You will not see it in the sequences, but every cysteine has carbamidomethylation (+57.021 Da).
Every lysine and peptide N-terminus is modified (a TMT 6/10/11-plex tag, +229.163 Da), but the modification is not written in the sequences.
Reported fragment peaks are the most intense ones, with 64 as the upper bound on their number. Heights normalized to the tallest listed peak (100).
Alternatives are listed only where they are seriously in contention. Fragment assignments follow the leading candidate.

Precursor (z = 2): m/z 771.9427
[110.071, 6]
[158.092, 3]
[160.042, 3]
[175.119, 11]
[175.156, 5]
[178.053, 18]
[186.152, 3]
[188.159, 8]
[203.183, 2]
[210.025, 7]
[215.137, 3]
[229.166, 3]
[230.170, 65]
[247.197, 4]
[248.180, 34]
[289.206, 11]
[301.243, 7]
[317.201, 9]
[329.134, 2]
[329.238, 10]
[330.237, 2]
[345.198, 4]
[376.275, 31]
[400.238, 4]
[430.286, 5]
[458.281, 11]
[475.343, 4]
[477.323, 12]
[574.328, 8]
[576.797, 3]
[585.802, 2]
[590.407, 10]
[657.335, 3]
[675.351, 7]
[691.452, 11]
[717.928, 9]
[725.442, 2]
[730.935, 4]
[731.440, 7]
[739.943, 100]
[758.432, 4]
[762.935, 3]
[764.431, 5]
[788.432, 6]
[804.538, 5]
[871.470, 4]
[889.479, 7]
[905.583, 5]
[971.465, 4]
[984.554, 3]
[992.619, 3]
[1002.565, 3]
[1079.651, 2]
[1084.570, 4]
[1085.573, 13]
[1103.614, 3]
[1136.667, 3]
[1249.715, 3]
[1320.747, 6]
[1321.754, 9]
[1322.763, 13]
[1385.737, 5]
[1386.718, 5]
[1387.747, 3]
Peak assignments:
739.943: precursor-CH4SO^2
230.170: tag ion
376.275: y1
477.323: y2
289.206: a1
691.452: y4
590.407: y3
317.201: b1
889.479: b7-CH4SO
675.351: b5-CH4SO
788.432: b6-CH4SO
804.538: y5
905.583: y6
400.238: b2-CH4SO
992.619: y7
1103.614: b9-CH4SO
762.935: precursor-H2O^2
1002.565: b8-CH4SO
1079.651: y8
Matches:
* SM[+15.9949]SSTLTLTK: 99%
Modified residues: oxidation on M2 | Theoretical neutral mass: 1541.8740 Da | Precursor mass error: -2.1 ppm | Backbone bonds with an ion: 9 of 9 | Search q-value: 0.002 | Specificity: one end was not made by the enzyme | Residues whose order the peaks leave open: none

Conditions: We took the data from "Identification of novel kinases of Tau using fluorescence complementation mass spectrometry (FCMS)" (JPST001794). Sample organism: Homo sapiens. Sample details: treatment: in vitro phosphorylation by ZAP70. Cleavage enzyme: trypsin.